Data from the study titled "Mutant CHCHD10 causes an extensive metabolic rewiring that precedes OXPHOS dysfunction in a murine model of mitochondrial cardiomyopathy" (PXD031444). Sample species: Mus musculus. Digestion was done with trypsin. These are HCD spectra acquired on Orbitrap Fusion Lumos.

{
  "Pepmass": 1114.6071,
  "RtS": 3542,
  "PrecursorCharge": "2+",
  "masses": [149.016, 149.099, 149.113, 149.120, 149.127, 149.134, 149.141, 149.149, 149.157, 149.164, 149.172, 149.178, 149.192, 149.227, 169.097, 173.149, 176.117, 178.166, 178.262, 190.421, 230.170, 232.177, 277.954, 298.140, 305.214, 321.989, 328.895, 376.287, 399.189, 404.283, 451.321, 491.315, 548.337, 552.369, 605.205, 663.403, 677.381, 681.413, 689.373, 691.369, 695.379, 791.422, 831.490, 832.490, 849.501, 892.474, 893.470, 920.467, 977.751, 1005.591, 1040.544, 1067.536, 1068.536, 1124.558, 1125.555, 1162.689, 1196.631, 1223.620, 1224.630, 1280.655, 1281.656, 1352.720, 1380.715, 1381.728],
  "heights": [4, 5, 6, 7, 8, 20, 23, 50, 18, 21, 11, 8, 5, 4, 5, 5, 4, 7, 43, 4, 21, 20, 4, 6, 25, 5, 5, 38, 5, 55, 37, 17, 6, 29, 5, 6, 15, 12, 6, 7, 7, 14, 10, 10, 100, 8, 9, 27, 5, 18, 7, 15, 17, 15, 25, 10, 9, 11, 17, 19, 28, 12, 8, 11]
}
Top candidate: (tmtpro)-VSGENEFGVGVPAETK(tmtpro) (confidence 0.99)
Intensity explained: 57%; Bond coverage: 14 of 15; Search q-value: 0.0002; Stretches of unproven order: P12-A13
Peak labels:
* 169.097 = PA internal
* 298.140 = PAE internal
* 305.214 = whole tag
* 376.287 = a1+
* 399.189 = PAET internal
* 404.283 = b1+
* 451.321 = y1+
* 491.315 = b2+
* 548.337 = b3+
* 552.369 = y2+
* 663.403 = y3-H2O+
* 677.381 = b4+
* 681.413 = y3+
* 791.422 = b5+
* 831.490 = y5-H2O+
* 832.490 = y5-H2O+ M+1
* 849.501 = y5+
* 892.474 = a6+
* 920.467 = b6+
* 1005.591 = y7+
* 1067.536 = b7+
* 1068.536 = b7+ M+1
* 1124.558 = b8+
* 1223.620 = b9+
* 1224.630 = b9+ M+1
* 1280.655 = b10+
* 1281.656 = b10+ M+1